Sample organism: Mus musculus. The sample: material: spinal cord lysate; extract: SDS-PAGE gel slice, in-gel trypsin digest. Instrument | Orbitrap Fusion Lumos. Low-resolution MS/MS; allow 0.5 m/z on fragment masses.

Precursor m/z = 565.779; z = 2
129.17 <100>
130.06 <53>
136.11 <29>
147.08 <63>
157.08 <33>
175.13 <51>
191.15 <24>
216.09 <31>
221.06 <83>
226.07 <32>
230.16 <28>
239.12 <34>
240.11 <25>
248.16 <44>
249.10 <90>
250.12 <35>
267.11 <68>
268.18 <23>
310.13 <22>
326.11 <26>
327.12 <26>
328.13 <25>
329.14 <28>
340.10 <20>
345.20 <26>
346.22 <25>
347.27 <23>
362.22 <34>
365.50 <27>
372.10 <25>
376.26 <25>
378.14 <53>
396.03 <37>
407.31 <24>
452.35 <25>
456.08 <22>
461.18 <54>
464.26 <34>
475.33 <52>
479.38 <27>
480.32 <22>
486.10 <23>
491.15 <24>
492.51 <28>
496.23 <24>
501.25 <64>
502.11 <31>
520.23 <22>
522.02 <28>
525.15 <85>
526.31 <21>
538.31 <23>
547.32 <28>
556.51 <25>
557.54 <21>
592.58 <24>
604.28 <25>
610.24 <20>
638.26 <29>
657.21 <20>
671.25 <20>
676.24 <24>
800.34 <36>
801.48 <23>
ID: EHEM[+15.9949]LLNTK [99%]
Modifications: oxidation on M4
Elemental formula: C47H79N13O17S
Explained intensity: 38%
Bond coverage: 7 of 8
From protein: Keratin-like protein KRT222 (Krt222, Q8CCX5)
Order not fixed by the main ion series: M4-L5
Ions assigned: 129.17 is y1-18 | 147.08 is y1 | 230.16 is y2-18 | 239.12 is a2 | 248.16 is y2 | 249.10 is b2-18 | 267.11 is b2 | 345.20 is y3-17 | 362.22 is y3 | 378.14 is b3-18 | 396.03 is b3 | 475.33 is y4 | 501.25 is y8^2 | 525.15 is b4-18 | 526.31 is b4-18 13C | 638.26 is b5-18